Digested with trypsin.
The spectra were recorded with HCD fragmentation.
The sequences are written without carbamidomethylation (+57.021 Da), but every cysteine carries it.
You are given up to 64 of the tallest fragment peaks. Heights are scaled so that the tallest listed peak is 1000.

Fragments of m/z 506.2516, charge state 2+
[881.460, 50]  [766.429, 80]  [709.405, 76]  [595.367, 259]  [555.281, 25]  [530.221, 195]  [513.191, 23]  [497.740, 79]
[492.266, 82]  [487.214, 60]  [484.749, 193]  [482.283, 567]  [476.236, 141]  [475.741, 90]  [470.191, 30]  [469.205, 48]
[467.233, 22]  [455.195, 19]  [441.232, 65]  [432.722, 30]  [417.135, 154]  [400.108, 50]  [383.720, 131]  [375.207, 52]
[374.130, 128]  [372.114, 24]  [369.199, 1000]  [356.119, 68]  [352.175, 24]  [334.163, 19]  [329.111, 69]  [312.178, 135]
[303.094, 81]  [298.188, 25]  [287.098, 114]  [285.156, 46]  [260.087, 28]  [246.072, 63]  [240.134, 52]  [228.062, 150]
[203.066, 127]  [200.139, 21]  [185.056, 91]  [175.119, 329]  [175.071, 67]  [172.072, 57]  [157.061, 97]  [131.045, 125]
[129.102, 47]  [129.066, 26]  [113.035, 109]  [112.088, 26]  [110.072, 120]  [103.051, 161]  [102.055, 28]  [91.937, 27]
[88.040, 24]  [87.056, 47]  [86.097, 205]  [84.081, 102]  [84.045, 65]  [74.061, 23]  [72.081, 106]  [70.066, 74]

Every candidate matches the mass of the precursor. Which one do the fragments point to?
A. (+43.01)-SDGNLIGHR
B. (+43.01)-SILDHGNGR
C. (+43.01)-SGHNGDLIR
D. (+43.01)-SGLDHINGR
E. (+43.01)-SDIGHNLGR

The answer is A.

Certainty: 0.99
Peak labels:
y1+: 175.119
y2+: 312.178
y3+: 369.199
y4+: 482.283
y5+: 595.367
y5++: 298.188
y6+: 709.405
y7+: 766.429
y7++: 383.720
y8+: 881.460
y8++: 441.232
b1+: 131.045
b2+: 246.072
b3+: 303.094
b4+: 417.135
b5+: 530.221
y3-NH3+: 352.175
y7-NH3++: 375.207
y8-NH3++: 432.722
b2-H2O+: 228.062
b4-NH3+: 400.108
b5-NH3+: 513.191
a1+: 103.051
p-NH3++: 497.740
int GN: 172.072
int GNL: 285.156
int DGN: 287.098
imm(L/I): 86.097
imm(N): 87.056
imm(D): 88.040
imm(H): 110.072
imm(R-NH3): 112.088